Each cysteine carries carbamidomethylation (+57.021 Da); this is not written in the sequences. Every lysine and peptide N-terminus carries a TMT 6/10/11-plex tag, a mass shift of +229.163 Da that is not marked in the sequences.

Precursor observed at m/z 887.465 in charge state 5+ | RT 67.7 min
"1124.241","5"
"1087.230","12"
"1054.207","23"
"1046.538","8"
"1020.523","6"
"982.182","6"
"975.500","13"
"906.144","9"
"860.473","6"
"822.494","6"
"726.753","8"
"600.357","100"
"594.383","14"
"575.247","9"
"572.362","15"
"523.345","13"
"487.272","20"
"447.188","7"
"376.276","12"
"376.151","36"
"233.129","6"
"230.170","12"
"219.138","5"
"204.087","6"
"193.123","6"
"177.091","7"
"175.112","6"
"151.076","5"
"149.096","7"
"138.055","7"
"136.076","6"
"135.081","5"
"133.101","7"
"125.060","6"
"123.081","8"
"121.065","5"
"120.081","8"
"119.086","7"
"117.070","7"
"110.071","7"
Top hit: EAGIPYDAQVTDIDYMEDKKDFTYDEVAFK (99%)
Formula: C190[13C]16H310N38[15N]4O63S
Backbone bonds with an ion: 15 of 29
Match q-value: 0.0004
Precursor neutral mass: 4432.289 Da
Interpreted peaks:
"1124.241","5" [unknown]
"1087.230","12" [y21³⁺]
"1054.207","23" [y20³⁺]
"1046.538","8" [b8]
"1020.523","6" [y19³⁺]
"982.182","6" [y18³⁺]
"975.500","13" [b7]
"906.144","9" [y16³⁺]
"860.473","6" [b6]
"822.494","6" [y5]
"726.753","8" [y12³⁺]
"600.357","100" [b4]
"594.383","14" [y3]
"575.247","9" [internal PYDAQ]
"572.362","15" [a4]
"523.345","13" [y2]
"487.272","20" [b3]
"447.188","7" [internal PYDA]
"376.276","12" [y1]
"376.151","36" [internal PYD]
"233.129","6" [unknown]
"230.170","12" [cleaved tag]
"219.138","5" [unknown]
"204.087","6" [unknown]
"193.123","6" [unknown]
"177.091","7" [unknown]
"175.112","6" [unknown]
"151.076","5" [unknown]
"149.096","7" [unknown]
"138.055","7" [unknown]
"136.076","6" [immonium Y]
"135.081","5" [unknown]
"133.101","7" [unknown]
"125.060","6" [unknown]
"123.081","8" [unknown]
"121.065","5" [unknown]
"120.081","8" [immonium F]
"119.086","7" [unknown]
"117.070","7" [unknown]
"110.071","7" [unknown]

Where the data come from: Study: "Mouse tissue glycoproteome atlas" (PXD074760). Source species: Mus musculus. Sample details: strain: C57BL/6N; material: small intestine; extract: glycopeptide enriched (ZIC-HILIC); sex: 5 male and 5 female mice plus pooled reference in one TMT set. Digest: trypsin. Data were collected with HCD fragmentation on Orbitrap Exploris 240.